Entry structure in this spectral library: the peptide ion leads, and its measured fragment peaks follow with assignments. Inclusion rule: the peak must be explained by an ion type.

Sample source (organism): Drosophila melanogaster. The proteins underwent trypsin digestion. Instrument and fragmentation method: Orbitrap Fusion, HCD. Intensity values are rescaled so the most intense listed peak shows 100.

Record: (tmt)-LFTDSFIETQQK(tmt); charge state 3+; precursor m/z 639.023
940.496 = 100 = b6
793.428 = 98 = b5
504.333 = 79 = y2
376.275 = 69 = y1
706.396 = 63 = b4
120.081 = 50 = imm F
775.417 = 43 = b5-H2O
912.501 = 41 = a6
733.439 = 35 = y4
230.170 = 30 = cleaved tag
632.392 = 29 = y3
862.482 = 25 = y5
615.365 = 24 = y3-NH3
922.486 = 24 = b6-H2O
487.307 = 23 = y2-NH3
1053.579 = 18 = b7
490.321 = 15 = b2
343.253 = 14 = b1
844.472 = 13 = y5-H2O
1182.622 = 10 = b8
591.369 = 10 = b3
230.113 = 9 = int TQ
486.323 = 6 = y2-H2O
765.434 = 6 = a5
243.133 = 6 = int IE
845.458 = 6 = y5-NH3
212.103 = 5 = int TQ-H2O
315.259 = 5 = a1
1025.585 = 4 = a7
716.412 = 4 = y4-NH3
975.566 = 4 = y6
Confidence: firm, 99%

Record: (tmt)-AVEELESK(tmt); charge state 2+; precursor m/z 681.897
230.170 = 100 = cleaved tag
301.207 = 64 = b1
658.361 = 61 = b4
463.307 = 54 = y2
529.318 = 42 = b3
900.487 = 42 = b6
400.275 = 39 = b2
963.519 = 34 = y6
705.434 = 33 = y4
771.444 = 33 = b5
592.350 = 33 = y3
1062.587 = 29 = y7
273.212 = 27 = a1
834.477 = 26 = y5
376.275 = 25 = y1
372.280 = 17 = a2
672.892 = 15 = parent-H2O²⁺
630.365 = 14 = a4
987.519 = 13 = b7
501.323 = 9 = a3
743.450 = 8 = a5
872.492 = 8 = a6
945.509 = 6 = y6-H2O
816.467 = 5 = y5-H2O
574.339 = 4 = y3-H2O
358.160 = 3 = int VEE
Confidence: firm, 99%

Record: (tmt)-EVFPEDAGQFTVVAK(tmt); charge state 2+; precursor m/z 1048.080
359.213 = 100 = b1
458.281 = 98 = b2
605.350 = 82 = b3
230.170 = 78 = cleaved tag
447.313 = 49 = y2
376.276 = 44 = y1
546.381 = 39 = y3
946.473 = 37 = b6
430.286 = 34 = a2
331.218 = 30 = a1
577.355 = 27 = a3
746.497 = 19 = y5
342.129 = 18 = int PED
1491.808 = 17 = y12 isotope
1149.683 = 16 = y9
645.450 = 16 = y4
893.566 = 15 = y6
1490.805 = 12 = y12
598.247 = 11 = int PEDAGQ
1202.589 = 11 = b9
1017.509 = 10 = b7
831.445 = 9 = b5
1078.646 = 9 = y8
1074.533 = 7 = b8
413.166 = 7 = int PEDA
1265.712 = 5 = y10 isotope
1264.710 = 5 = y10
120.081 = 4 = imm F
227.103 = 4 = int PE
1021.624 = 4 = y7
Confidence: firm, 99%

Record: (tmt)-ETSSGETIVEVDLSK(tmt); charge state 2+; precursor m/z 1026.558
230.170 = 100 = cleaved tag
576.391 = 80 = y3
921.435 = 54 = b7
359.212 = 48 = b1
820.388 = 45 = b6
463.307 = 44 = y2
376.275 = 39 = y1
1034.519 = 34 = b8
691.418 = 31 = y4
331.217 = 25 = a1
919.529 = 25 = y6
460.260 = 25 = b2
790.486 = 24 = y5
1133.587 = 23 = b9
547.292 = 21 = b3
1262.630 = 21 = b10
1018.602 = 20 = y7
1477.727 = 18 = b12 isotope
634.324 = 17 = b4
691.345 = 16 = b5
792.393 = 16 = a6
903.424 = 15 = b7-H2O
1476.725 = 15 = b12
1016.509 = 11 = b8-H2O
432.265 = 10 = a2
893.440 = 10 = a7
1006.524 = 9 = a8
606.329 = 9 = a4
519.297 = 8 = a3
1233.731 = 8 = y9 isotope
1232.729 = 7 = y9
1131.681 = 7 = y8
1362.698 = 6 = b11 isotope
1361.695 = 6 = b11
Confidence: firm, 99%

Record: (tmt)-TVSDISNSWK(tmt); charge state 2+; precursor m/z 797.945
632.344 = 100 = b4
230.170 = 94 = cleaved tag
376.275 = 48 = y1
331.217 = 43 = b1
850.460 = 34 = y5
963.545 = 33 = y6
430.285 = 26 = b2
562.354 = 25 = y2
649.386 = 23 = y3
745.428 = 22 = b5
1165.602 = 21 = y8
946.504 = 18 = b7
832.459 = 16 = b6
303.222 = 16 = a1
1033.535 = 16 = b8
763.429 = 16 = y4
788.939 = 13 = parent-H2O²⁺
1264.672 = 13 = y9
517.317 = 12 = b3
402.290 = 12 = a2
1078.571 = 9 = y7
1005.539 = 6 = a8
1015.530 = 6 = b8-H2O
Confidence: firm, 99%

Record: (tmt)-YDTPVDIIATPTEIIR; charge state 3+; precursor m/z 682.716
920.461 = 100 = b6
609.311 = 93 = b3
728.434 = 55 = y6
900.520 = 43 = y8
508.262 = 42 = b2
312.156 = 40 = int PVD
829.482 = 24 = y7
175.120 = 22 = y1
1033.546 = 16 = b7
328.151 = 15 = int PTE
591.300 = 14 = b3-H2O
401.288 = 14 = y3
230.171 = 13 = cleaved tag
631.380 = 13 = y5
441.236 = 12 = int PTEI
805.434 = 11 = b5
882.509 = 10 = y8-H2O
1013.604 = 9 = y9
393.235 = 8 = b1
310.141 = 8 = int PTE-H2O
364.720 = 8 = y6²⁺
581.316 = 8 = a3
530.332 = 7 = y4
271.177 = 6 = y2-NH3
199.108 = 6 = int TP
181.098 = 6 = int TP-H2O
288.204 = 5 = y2
413.241 = 5 = int DIIA
185.129 = 4 = int IA
711.404 = 4 = y6-NH3
Confidence: firm, 99%